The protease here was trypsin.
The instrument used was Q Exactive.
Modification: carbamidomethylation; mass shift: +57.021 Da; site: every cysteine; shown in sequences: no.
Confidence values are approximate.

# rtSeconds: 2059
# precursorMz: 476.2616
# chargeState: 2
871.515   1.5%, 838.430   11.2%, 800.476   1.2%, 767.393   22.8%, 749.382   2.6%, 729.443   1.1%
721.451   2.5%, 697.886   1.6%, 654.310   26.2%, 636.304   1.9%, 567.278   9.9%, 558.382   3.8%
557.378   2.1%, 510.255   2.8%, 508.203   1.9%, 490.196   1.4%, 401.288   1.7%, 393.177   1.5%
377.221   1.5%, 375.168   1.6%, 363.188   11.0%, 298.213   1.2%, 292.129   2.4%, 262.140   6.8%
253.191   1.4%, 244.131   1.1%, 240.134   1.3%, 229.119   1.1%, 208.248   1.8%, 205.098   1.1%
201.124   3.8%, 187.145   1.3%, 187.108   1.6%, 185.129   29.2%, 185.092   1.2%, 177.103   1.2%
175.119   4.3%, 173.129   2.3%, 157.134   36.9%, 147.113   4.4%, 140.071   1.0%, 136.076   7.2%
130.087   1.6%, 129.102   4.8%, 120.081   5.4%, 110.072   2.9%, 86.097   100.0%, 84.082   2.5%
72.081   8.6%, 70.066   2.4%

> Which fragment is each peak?
Imm-K-NH3 84.082, Imm-L/I 86.097, Imm-F 120.081, y1-H2O+ 129.102, y1-NH3+ 130.087, y1+ 147.113, a2+ 157.134, internal-LS-CO 173.129, internal-GF-CO 177.103, b2+ 185.129, internal-LS 201.124, internal-GF 205.098, y2-H2O+ 244.131, y2+ 262.140, internal-SGF 292.129, b3+ 298.213, y3+ 363.188, internal-SGFT 393.177, y4+ 510.255, y5+ 567.278, y6-H2O+ 636.304, y6+ 654.310, y7-H2O+ 749.382, y7+ 767.393, y8+ 838.430

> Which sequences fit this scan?
#1 LALSGFTDK (prob. 0.99)

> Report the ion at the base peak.
That peak, m/z 86.097, is Imm-L/I: the immonium ion of leucine or isoleucine.

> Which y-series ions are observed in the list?
y1, y2, y3, y4, y5, y6, y7 and y8.

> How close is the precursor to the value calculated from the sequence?
Compared with the calculated m/z (476.2609), the error amounts to +1.4 ppm.